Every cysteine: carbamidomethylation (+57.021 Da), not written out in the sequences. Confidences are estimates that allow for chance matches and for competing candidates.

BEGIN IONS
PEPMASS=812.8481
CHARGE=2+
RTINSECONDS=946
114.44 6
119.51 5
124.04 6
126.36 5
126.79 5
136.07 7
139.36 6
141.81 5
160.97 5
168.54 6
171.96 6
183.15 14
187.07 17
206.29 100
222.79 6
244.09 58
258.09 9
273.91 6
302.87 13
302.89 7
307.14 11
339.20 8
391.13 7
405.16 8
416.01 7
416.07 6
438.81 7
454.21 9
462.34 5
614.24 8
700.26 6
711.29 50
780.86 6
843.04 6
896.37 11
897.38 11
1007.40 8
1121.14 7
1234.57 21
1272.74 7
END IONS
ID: DAGM(ox)PIQGQPCFCK [99%]
Molecular formula: C67H105N19O22S3
Calculated monoisotopic mass: 1623.6844 Da
Matched intensity: 47%
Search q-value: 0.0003
Residues the ladder does not order: D1-A2, P5-Q7, G8-Q9, C13-K14
Fragment assignments:
307.14,y2
454.21,y3
614.24,y4
711.29,y5
896.37,y7
1234.57,y10
187.07,b2
244.09,b3
391.13,b4
1007.40,y8-NH3
897.38,b9-NH3
258.09,int. PC
339.20,int. PIQ
405.16,int. PCF

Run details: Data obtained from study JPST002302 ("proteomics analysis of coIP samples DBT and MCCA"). Material from Mus musculus was analysed. Sample conditions: treatment: anti-DBT antibody pull-down. Digestion was done with trypsin. Mass spectrometer: Q Exactive. Fragmentation method: HCD.